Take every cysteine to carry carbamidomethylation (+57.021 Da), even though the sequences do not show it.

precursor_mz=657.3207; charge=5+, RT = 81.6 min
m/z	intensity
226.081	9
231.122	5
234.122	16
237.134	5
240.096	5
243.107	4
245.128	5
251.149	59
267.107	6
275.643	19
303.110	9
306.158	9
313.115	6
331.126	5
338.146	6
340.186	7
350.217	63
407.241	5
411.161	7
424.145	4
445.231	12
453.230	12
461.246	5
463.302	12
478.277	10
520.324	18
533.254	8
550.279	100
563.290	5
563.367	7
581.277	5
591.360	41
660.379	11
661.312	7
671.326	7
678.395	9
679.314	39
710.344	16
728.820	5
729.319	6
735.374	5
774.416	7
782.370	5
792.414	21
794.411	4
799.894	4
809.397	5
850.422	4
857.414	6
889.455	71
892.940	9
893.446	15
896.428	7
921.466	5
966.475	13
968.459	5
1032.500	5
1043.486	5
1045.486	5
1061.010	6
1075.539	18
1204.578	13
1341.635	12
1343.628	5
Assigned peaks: 306.16 y_2; 453.23 y_3; 550.28 y_4; 275.64 y_4²⁺; 679.31 y_5; 792.41 y_6; 889.46 y_7; 445.23 y_7²⁺; 1075.54 y_8; 1204.58 y_9; 1341.64 y_10; 671.33 y_10²⁺; 735.37 y_11²⁺; 799.89 y_12²⁺; 892.94 y_14²⁺; 966.48 y_15²⁺; 251.15 b_2; 350.22 b_3; 463.30 b_4; 520.32 b_5; 591.36 b_6; 678.40 b_7; 921.47 b_9; 461.25 b_9²⁺; 533.25 y_4-NH3; 661.31 y_5-H2O; 660.38 b_7-H2O; 774.42 b_8-H2O; 1032.50 b_10-NH3; 563.37 a_6; 237.13 int. HV; 243.11 int. QN; 245.13 int. PF; 267.11 int. HE; 303.11 int. NGM; 313.12 int. SNE-H2O; 331.13 int. SNE; 340.19 int. PIE; 407.24 int. HVIG; 581.28 int. KHEW; 893.45 y_14²⁺ 13C
Ranked matches:
1. IHVIGASNEQNGMFSVEKHEWPIEPFMR, 99%
Modifications: none
Chemical formula: C147H220N40O42S2
Calculated mass: 3281.5750 Da
Error: -2.4 ppm
Intensity explained: 82%
Backbone bonds with an ion: 20 of 27
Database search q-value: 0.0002
Protein: Plastocyanin-like domain-containing protein (NITMOv2_3660, A0A0K2GHG0)
Species: Nitrospira moscoviensis
Neutral mass: 3281.567 Da

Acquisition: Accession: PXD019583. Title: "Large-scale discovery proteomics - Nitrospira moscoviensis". Sampled organism(s): Nitrospira moscoviensis. Soluble proteins: bead/sonication lysis, TCA precipitation, urea, DTT/IAM, trypsin, high pH RP fractionation (8 fractions). Membranes: French press, ultracentrifugation, DDM solubilisation, LysC/trypsin/chymotrypsin digests, Oasis HLB. Nano-LC DDA on Q Exactive Plus, duplicate injections. Recorded for this sample: run type: fraction series; strain: M-1; genome: NZ_CP011801.1; material: cells; medium: NOB mineral salts medium with nitrite; setting: membrane bioreactor, steady state; extract: soluble protein fraction, high pH reversed-phase fractionated; fraction: high pH fraction 7. Protein digestion was performed with trypsin.